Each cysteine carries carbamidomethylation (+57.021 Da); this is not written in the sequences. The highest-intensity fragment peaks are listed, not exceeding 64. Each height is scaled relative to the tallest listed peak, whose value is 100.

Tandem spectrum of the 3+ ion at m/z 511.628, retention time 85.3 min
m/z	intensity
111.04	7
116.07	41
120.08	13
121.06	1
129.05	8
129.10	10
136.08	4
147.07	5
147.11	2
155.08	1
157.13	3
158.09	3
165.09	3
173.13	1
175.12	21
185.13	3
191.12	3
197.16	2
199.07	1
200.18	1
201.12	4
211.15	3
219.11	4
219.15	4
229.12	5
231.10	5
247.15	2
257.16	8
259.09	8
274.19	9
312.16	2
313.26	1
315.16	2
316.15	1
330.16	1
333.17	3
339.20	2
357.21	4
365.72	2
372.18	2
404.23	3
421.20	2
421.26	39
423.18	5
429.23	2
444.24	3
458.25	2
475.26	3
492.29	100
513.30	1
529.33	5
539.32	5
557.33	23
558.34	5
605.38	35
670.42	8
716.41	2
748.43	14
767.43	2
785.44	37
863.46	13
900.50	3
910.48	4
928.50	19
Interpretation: KVESLLDE[Methyl]LAFVR, probability 90%
Formula: C70H117N17O21; Calculated monoisotopic mass: 1531.8610 Da; Bond coverage: 10 of 12; Precursor neutral mass: 1531.862 Da
Annotated peaks:
120.08 → imm F
157.13 → internal LA-CO
158.09 → y1-NH3+
173.13 → internal SL-CO
175.12 → y1+
185.13 → internal LA
191.12 → internal AF-CO
200.18 → a2+
201.12 → internal SL
211.15 → b2-NH3+
219.11 → internal AF
219.15 → internal FV-CO
229.12 → internal VE
231.10 → internal DE[Methyl]-CO
247.15 → internal FV
257.16 → y2-NH3+
259.09 → internal DE[Methyl]
274.19 → y2+
312.16 → internal ESL-H2O
316.15 → internal VES
330.16 → internal ESL
339.20 → b3-H2O+
357.21 → b3+
365.72 → y6-H2O++
372.18 → internal LDE[Methyl]
404.23 → y3-NH3+
421.26 → y3+
429.23 → internal VESL
444.24 → b4+
475.26 → y4-NH3+
492.29 → y4+
529.33 → a5+
539.32 → b5-H2O+
557.33 → b5+
605.38 → y5+
670.42 → b6+
748.43 → y6+
767.43 → b7-H2O+
785.44 → b7+
863.46 → y7+
900.50 → a8+
928.50 → b8+

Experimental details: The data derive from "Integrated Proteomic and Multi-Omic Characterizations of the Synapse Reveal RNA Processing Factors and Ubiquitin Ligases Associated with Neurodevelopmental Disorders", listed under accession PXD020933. Organisms in this study: Homo sapiens and Mus musculus. The sample: strain: hiPSC-derived induced neurons; material: induced neurons; time: 3 weeks; extract: postsynaptic density fraction. Protein digestion was performed with trypsin. Instrument and fragmentation method: Q Exactive, HCD.